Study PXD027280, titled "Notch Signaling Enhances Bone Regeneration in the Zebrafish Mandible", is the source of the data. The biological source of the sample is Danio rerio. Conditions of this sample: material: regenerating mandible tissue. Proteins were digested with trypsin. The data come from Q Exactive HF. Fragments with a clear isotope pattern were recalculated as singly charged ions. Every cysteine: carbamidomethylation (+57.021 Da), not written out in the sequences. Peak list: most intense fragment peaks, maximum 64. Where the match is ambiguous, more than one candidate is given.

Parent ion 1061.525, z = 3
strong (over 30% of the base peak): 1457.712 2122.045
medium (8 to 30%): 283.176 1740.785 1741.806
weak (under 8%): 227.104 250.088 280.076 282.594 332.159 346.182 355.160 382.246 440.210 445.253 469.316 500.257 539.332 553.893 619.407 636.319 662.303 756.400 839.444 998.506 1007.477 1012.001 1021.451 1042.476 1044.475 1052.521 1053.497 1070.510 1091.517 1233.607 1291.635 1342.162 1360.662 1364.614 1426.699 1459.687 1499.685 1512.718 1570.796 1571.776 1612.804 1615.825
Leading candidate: SPFPAPSSTSTPLGGDILPESGTFGSHLVGNR - 90%
Monoisotopic mass: 3181.5680 Da; Share of listed intensity explained: 34%; Protein match: WD repeat-containing protein 81 (wdr81, E7FEV0); Residues: 1626-1657; Taxon: Danio rerio; Measured neutral mass: 3181.553 Da
Labelled peaks: 346.182 = y3, 445.253 = y4, 839.444 = y8, 1360.662 = y13, 1457.712 = y14, 1570.796 = y15, 1342.162 = y27²⁺, 332.159 = b3, 500.257 = b5, 1499.685 = b16, 1612.804 = b17, 1042.476 = b11-H2O